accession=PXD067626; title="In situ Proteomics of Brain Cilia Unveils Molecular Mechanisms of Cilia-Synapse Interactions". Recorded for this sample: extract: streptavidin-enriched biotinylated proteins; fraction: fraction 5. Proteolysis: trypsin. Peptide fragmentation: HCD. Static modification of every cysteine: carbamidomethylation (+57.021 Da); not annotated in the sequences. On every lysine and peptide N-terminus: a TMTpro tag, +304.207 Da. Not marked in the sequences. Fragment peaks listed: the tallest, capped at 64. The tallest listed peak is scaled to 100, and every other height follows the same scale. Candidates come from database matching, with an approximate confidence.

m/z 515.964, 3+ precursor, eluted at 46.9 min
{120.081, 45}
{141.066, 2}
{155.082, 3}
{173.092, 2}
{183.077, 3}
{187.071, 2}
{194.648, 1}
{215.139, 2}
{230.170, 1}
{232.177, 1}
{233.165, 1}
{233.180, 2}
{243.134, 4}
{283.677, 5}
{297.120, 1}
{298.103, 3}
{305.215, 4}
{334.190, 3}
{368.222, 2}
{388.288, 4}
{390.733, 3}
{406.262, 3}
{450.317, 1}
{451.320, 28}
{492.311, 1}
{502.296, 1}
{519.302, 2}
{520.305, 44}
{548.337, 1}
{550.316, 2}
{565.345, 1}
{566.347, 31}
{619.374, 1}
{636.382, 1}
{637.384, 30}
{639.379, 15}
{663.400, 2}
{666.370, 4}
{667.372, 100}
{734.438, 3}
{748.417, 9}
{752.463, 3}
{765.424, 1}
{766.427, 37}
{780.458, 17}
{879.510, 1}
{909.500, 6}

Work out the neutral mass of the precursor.
It comes to 1544.870 Da, via (m/z − 1.00728) × 3.

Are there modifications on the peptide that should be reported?
No modification to report.

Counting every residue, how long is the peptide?
Number of residues: 8.

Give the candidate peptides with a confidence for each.
TNFIEADK
Conf.: almost certain, 99%
Runners-up: none

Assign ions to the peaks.
- F immonium, 120.081
- int(AD), 187.071
- int(IE-CO), 215.139
- int(IE), 243.134
- y2(2+), 283.677
- intact tag, 305.215
- b1, 406.262
- y1, 451.320
- a2, 492.311
- b2-H2O, 502.296
- b2, 520.305
- y2-H2O, 548.337
- y2, 566.347
- y3-H2O, 619.374
- y3, 637.384
- a3, 639.379
- b3, 667.372
- y4-H2O, 748.417
- a4, 752.463
- y4, 766.427
- b4, 780.458
- y5, 879.510
- b5, 909.500

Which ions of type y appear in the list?
y1, y2, y3, y4 and y5.

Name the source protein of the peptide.
Brefeldin A-inhibited guanine nucleotide-exchange protein 1 (Arfgef1, G3X9K3), residues 72 to 79.